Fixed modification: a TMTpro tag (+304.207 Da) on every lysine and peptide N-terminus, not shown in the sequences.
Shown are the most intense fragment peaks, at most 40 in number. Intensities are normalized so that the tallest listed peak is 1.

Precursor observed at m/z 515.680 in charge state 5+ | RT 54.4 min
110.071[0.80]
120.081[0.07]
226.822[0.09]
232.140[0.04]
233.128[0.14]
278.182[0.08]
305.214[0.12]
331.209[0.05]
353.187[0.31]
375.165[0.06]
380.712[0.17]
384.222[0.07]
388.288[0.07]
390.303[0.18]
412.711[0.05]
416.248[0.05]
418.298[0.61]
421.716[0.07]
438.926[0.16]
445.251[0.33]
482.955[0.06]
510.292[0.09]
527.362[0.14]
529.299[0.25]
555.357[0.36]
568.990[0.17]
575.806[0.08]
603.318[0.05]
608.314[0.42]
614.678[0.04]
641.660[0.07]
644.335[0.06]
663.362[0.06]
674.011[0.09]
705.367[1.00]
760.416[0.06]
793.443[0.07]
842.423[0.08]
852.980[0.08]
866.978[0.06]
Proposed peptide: IHPDKDVDGFHPYNVGR
Confidence: very high
Modified residues: only the fixed ones | Monoisotopic mass: 2573.3636 Da | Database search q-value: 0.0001 | Measured neutral mass: 2573.364 Da | Order taken from the database: K5-D6, V7-D8, G16-R17
Annotated peaks: 232.140 -> y2, 331.209 -> y3, 445.251 -> y4, 608.314 -> y5, 705.367 -> y6, 353.187 -> y6 2+, 842.423 -> y7, 421.716 -> y7 2+, 603.318 -> y13 3+, 641.660 -> y14 3+, 674.011 -> y15 3+, 418.298 -> b1, 555.357 -> b2, 278.182 -> b2 2+, 384.222 -> b4 2+, 438.926 -> b6 3+, 510.292 -> b8 3+, 793.443 -> b9 2+, 529.299 -> b9 3+, 866.978 -> b10 2+, 390.303 -> a1, 527.362 -> a2, 375.165 -> int. PYN, 663.362 -> int. DKD, 760.416 -> int. PDKD, 110.071 -> imm(H), 120.081 -> imm(F), 305.214 -> whole tag

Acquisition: Peptides were produced with trypsin as the protease. The mass spectrometer was Orbitrap Fusion Lumos.